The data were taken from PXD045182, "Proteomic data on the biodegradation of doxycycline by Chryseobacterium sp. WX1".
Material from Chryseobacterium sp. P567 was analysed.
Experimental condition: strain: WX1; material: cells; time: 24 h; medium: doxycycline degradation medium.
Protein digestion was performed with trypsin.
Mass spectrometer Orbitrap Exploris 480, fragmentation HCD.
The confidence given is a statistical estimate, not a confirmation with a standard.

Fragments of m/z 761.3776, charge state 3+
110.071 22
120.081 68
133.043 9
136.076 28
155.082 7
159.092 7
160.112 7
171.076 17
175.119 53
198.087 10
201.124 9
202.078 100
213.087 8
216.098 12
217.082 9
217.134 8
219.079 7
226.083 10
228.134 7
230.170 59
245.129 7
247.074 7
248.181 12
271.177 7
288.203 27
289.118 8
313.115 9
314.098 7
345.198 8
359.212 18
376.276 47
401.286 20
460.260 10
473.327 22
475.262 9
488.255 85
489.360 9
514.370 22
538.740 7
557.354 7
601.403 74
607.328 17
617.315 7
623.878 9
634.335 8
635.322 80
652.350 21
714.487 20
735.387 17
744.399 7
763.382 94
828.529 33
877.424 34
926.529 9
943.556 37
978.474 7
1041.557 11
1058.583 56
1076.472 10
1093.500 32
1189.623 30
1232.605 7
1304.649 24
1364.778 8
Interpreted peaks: y1 at 175.12; y2 at 288.20; y3 at 401.29; y4 at 514.37; y5 at 601.40; y6 at 714.49; y7 at 828.53; y8 at 943.56; y9 at 1058.58; y10 at 1189.62; y11 at 1304.65; b1 at 359.21; b2 at 488.26; b3 at 635.32; b4 at 763.38; b5 at 877.42; b6 at 978.47; b7 at 1093.50; y2-NH3 at 271.18; y8-NH3 at 926.53; y9-NH3 at 1041.56; b3-H2O at 617.32; b7-NH3 at 1076.47; a2 at 460.26; a3 at 607.33; a4 at 735.39; NT-H2O internal at 198.09; LS internal at 201.12; NT internal at 216.10; TD internal at 217.08; DM-CO internal at 219.08; NL internal at 228.13; DM internal at 247.07; imm F at 120.08; tag ion at 230.17
Candidates: {"[+229.1629]-EEFQNTDMDDNLSLIIR": 0.99}
Molecular formula: C94[13C]4H157N24[15N]O35S; Theoretical neutral mass: 2281.1099 Da; Error: +0.5 ppm; Intensity explained: 70%; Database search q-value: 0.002; Protein: DUF4349 domain-containing protein (EU348_09305, A0A411DM02)